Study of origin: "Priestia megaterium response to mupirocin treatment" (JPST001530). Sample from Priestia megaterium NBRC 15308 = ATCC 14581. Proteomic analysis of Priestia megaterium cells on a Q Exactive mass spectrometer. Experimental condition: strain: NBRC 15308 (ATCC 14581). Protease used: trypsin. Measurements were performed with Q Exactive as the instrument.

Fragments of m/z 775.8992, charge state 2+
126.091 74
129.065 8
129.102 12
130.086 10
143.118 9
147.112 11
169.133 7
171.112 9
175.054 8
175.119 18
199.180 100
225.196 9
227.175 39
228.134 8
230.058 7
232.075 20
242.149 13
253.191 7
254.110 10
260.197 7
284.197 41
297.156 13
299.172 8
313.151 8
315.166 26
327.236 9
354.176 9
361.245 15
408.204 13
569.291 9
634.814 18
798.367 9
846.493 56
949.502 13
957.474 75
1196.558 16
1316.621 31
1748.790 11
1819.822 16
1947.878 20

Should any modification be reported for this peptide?
No, none.

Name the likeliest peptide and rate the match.
1. LLGACGSCPSSTITLK [99%]

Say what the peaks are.
129.102 y1-H2O+, 130.086 y1-NH3+, 147.112 y1+, 199.180 a2+, 227.175 b2+, 232.075 internal GAC, 242.149 internal LGA, 260.197 y2+, 284.197 b3+, 361.245 y3+, 846.493 y8+, 949.502 y9+, 1196.558 y12+

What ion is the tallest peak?
The identity of the m/z 199.180 peak is a2+: the first 2 residues (LL), charge 1+, minus CO.

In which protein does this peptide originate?
NifU-like domain protein (BG04_1962, A0A0B6AKI5), residues 37 to 52.